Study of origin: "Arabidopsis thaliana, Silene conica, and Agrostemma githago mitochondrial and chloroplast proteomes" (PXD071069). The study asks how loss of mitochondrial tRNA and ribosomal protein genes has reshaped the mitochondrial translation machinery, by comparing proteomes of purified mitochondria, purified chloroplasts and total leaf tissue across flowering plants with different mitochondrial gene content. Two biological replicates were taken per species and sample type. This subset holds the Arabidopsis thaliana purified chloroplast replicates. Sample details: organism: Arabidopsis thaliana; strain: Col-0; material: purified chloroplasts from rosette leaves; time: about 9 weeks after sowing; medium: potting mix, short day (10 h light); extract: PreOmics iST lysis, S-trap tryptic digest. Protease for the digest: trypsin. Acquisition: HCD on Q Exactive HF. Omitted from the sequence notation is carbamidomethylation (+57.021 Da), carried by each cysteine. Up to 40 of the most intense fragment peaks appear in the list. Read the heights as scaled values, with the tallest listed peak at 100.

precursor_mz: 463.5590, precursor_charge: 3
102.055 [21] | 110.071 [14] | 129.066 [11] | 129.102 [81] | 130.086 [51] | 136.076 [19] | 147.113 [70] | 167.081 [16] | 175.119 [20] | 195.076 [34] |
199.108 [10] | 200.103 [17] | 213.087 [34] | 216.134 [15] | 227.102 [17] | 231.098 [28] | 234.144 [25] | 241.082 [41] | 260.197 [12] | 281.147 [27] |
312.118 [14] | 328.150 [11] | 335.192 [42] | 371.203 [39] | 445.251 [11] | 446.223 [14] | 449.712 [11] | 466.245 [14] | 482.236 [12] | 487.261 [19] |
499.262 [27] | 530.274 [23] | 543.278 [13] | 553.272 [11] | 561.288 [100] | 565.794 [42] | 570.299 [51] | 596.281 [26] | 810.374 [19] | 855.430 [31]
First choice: EEAQRVDPETSK (near certain, 99%)
PTMs: none | Calculated monoisotopic mass: 1387.6579 Da | Precursor error: -2.0 ppm | Intensity explained: 75% | Bonds covered: 7 of 11 | Residues whose order the peaks leave open: R5-D7, P8-E9
Fragment annotation: 561.288 y(5) | 129.102 y(1)-H2O | 147.113 y(1) | 130.086 y(1)-NH3 | 565.794 y(10)²⁺ | 335.192 y(3) | 241.082 b(2)-H2O | 371.203 internal RVD | 213.087 internal DP | 231.098 a(2) | 281.147 y(5)²⁺ | 499.262 internal QRVD | 596.281 b(5)-H2O | 234.144 y(2) | 530.274 y(9)²⁺ | 102.055 a(1) | 810.374 b(7)-H2O | 200.103 internal AQ | 227.102 internal PE | 216.134 y(2)-H2O | 312.118 b(3)-H2O | 446.223 y(4)-H2O | 466.245 y(8)²⁺ | 543.278 y(5)-H2O | 328.150 internal PET | 199.108 internal PE-CO